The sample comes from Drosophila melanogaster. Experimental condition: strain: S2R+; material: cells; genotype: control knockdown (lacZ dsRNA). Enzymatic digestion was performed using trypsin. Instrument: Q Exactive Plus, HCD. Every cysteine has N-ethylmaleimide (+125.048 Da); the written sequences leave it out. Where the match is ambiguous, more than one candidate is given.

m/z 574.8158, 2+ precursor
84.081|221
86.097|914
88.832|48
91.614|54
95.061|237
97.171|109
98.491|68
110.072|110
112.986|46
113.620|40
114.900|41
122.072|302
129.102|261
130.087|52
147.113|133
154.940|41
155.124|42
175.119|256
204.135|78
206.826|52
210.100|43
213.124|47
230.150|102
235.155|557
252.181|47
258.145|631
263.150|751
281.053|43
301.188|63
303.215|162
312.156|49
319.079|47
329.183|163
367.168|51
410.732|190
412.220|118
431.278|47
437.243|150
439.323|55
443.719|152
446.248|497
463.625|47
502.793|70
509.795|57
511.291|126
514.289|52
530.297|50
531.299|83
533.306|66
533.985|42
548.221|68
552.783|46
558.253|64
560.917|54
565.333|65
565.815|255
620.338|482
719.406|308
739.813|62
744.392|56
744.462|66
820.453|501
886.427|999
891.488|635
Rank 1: SGLATVSTEKR
Confidence in the match: almost certain
Modifications: none | Elemental formula: C47H85N15O18 | Backbone bonds with an ion: 9 of 10 | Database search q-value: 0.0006 | Source protein: La-related protein Larp4B (Larp4B, Q9I7T7) | Organism: Drosophila melanogaster | Observed mass: 1147.617 Da
Fragment assignments:
y1: 175.119
y2: 303.215
y4: 533.306
y5: 620.338
y6: 719.406
y7: 820.453
y7++: 410.732
y8: 891.488
y8++: 446.248
y9++: 502.793
y10++: 531.299
b3: 258.145
b4: 329.183
y8-H2O++: 437.243
b5-H2O: 412.220
b6-H2O: 511.291
a3: 230.150
a4: 301.188
p-H2O++: 565.815
immonium K-NH3: 84.081
immonium L/I: 86.097